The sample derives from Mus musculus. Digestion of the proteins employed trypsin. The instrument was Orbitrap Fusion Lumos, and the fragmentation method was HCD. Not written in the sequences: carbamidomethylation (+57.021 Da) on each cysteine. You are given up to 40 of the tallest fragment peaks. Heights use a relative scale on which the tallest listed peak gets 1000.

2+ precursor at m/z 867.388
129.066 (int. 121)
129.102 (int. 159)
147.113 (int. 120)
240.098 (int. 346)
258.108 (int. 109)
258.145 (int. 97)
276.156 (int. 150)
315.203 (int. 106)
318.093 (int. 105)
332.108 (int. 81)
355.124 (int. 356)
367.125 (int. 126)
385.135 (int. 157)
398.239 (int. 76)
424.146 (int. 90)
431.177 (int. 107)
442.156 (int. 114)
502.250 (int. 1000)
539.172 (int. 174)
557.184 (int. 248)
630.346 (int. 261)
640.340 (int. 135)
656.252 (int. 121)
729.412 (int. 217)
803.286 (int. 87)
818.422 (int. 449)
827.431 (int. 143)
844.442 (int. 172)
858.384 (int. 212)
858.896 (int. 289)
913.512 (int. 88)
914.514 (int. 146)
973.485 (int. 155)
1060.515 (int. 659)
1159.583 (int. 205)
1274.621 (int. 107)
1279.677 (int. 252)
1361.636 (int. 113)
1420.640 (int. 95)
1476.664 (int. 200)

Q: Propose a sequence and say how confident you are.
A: EQDSDVSEDVKPEEK, probability 99%

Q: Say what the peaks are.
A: 129.102: y1-H2O; 147.113: y1; 240.098: b2-H2O; 258.108: b2; 258.145: y2-H2O; 276.156: y2; 318.093: int(DSD); 332.108: int(SED); 355.124: b3-H2O; 431.177: int(DVSE); 442.156: b4-H2O; 502.250: y4; 557.184: b5-H2O; 630.346: y5; 656.252: b6-H2O; 729.412: y6; 844.442: y7; 858.384: precursor-H2O²⁺; 973.485: y8; 1060.515: y9; 1159.583: y10; 1274.621: y11; 1361.636: y12; 1476.664: y13

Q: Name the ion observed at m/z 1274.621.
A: For m/z 1274.621, the assignment is y11: the last 11 residues (DVSEDVKPEEK), charge 1+.

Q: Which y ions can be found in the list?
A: y1, y2, y4, y5, y6, y7, y8, y9, y10, y11, y12 and y13.